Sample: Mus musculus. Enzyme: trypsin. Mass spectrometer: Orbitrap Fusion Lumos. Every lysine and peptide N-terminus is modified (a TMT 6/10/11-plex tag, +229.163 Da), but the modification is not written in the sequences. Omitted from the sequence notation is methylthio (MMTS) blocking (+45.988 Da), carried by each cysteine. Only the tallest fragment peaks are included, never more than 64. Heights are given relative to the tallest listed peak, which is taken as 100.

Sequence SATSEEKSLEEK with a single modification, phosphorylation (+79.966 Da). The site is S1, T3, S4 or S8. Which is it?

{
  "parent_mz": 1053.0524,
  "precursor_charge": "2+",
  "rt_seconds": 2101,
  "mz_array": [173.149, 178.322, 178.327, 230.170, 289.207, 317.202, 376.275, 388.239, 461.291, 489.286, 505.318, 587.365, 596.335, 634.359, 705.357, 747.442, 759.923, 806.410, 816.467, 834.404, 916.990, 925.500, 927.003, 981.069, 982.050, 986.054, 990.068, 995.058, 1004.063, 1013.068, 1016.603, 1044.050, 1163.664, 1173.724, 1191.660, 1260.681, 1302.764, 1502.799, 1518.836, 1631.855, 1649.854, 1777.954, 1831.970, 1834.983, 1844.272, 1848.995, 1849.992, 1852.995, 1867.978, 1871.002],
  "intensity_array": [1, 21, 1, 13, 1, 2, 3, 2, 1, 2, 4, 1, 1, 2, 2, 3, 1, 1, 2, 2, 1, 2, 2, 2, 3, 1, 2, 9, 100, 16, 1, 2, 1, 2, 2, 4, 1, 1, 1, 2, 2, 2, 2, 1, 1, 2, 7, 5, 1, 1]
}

For b5+ at 705.357, b6+ at 834.404 and b7+ at 1191.660, S8 gives a match and placement on S4 gives none. Judged by b5+ at 705.357, b6+ at 834.404 and b7+ at 1191.660, the fit is to S8 and not to T3. Modification at S8 explains b1+ at 317.202, b6+ at 834.404 and b7+ at 1191.660; modification at S1 does not. It is on S8, making the peptide SATSEEKS[+79.9663]LEEK.

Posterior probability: 0.99
Explained peaks:
m/z 1004.063: precursor-H3PO4++
m/z 230.170: cleaved tag
m/z 505.318: y2+
m/z 1260.681: b8-H3PO4+
m/z 376.275: y1+
m/z 747.442: y4+
m/z 834.404: b6+
m/z 1191.660: b7+
m/z 317.202: b1+
m/z 705.357: b5+
m/z 388.239: b2+
m/z 1631.855: b11-H3PO4+
m/z 816.467: y5-H3PO4+
m/z 1173.724: y6-H3PO4+
m/z 489.286: b3+
m/z 634.359: y3+
m/z 1044.050: precursor-H2O++
m/z 1163.664: a7+
m/z 1302.764: y7-H3PO4+
m/z 587.365: y6-H3PO4++
m/z 461.291: a3+
m/z 289.207: a1+
m/z 1518.836: y9-H3PO4+
m/z 759.923: y9-H3PO4++
m/z 1502.799: b10-H3PO4+
m/z 596.335: b7++
m/z 806.410: a6+